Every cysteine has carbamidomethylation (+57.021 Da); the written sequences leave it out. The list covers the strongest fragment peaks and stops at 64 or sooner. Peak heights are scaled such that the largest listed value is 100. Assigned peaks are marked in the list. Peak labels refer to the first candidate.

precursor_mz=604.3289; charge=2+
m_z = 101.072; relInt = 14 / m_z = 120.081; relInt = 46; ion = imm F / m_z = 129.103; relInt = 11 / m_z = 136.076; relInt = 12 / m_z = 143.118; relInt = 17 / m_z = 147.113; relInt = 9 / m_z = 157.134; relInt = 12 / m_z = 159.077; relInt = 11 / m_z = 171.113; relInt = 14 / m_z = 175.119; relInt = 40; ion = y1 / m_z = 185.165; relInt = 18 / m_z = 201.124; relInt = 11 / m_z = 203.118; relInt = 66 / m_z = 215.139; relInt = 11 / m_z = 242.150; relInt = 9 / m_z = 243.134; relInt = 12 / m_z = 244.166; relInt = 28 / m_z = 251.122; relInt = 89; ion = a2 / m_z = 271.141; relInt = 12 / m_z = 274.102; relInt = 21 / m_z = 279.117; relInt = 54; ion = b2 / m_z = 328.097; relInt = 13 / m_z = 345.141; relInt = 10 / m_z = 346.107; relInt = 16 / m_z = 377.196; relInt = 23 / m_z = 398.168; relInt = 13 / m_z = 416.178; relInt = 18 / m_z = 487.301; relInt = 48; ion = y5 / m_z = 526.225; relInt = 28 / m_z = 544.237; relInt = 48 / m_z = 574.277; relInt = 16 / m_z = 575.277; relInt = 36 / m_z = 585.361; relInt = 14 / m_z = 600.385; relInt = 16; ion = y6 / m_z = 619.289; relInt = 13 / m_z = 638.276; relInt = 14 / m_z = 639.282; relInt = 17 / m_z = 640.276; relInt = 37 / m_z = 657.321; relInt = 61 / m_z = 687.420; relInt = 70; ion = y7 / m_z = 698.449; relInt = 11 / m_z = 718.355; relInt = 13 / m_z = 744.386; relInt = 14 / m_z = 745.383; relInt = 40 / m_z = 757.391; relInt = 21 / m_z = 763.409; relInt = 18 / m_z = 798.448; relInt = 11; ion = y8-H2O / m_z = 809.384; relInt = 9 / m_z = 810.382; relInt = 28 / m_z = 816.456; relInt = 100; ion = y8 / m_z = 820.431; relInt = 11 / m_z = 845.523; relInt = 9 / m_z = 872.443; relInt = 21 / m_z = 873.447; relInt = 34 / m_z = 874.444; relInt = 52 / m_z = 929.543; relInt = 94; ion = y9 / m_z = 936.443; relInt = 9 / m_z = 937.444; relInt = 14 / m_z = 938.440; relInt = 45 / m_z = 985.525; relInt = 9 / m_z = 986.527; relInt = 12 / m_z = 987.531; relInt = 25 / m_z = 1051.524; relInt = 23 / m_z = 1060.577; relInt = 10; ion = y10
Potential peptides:
  FMIESLGVVGR, probability 99%
PTMs: none | Monoisotopic mass: 1206.6431 Da | Bond coverage: 7 of 10 | Protein match: Valine--tRNA ligase, mitochondrial (Tb06.26G9.740, Q587B4) | Neutral mass: 1206.643 Da | Stretches of unproven order: G7-G10

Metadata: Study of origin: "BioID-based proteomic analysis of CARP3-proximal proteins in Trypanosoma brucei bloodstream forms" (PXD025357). The biological source of the sample is Trypanosoma brucei. The sample: material: cells; time: bloodstream form. Proteolysis: trypsin. What were the spectra measured on? Q Exactive. Fragments with a clear isotope pattern were recalculated as singly charged ions.